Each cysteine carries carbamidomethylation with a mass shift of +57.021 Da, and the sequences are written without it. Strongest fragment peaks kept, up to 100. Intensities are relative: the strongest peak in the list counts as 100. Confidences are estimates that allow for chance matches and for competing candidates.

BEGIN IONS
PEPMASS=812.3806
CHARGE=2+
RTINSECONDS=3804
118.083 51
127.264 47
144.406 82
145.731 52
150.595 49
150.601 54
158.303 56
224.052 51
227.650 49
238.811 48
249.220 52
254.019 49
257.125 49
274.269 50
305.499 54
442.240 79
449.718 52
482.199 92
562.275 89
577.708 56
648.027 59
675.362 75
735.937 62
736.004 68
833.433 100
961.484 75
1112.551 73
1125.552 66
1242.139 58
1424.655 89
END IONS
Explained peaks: y4 562.28, y5 +L 675.36, y7 +SA 833.43, y8 +Q 961.48, y12 1424.66, b3 +QAG 257.13, b5-H2O 482.20
Match: QAGQDYQSALNICR, probability 0.90
Formula: C66H106N22O24S
Monoisotopic mass: 1622.7471 Da
Precursor mass error: -0.3 ppm
Matched intensity: 30%
Bond coverage: 6 of 13
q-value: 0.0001
Observed mass: 1622.747 Da
Residues the ladder does not order: Q1-A2, Q4-Y6, S8-A9, N11-R14

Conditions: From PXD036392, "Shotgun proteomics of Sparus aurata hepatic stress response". Species of origin: Sparus aurata. Sample details: material: liver; trial: net handling; time: 45 days. Digestion of the proteins employed trypsin. The experiment used Q Exactive as its mass spectrometer.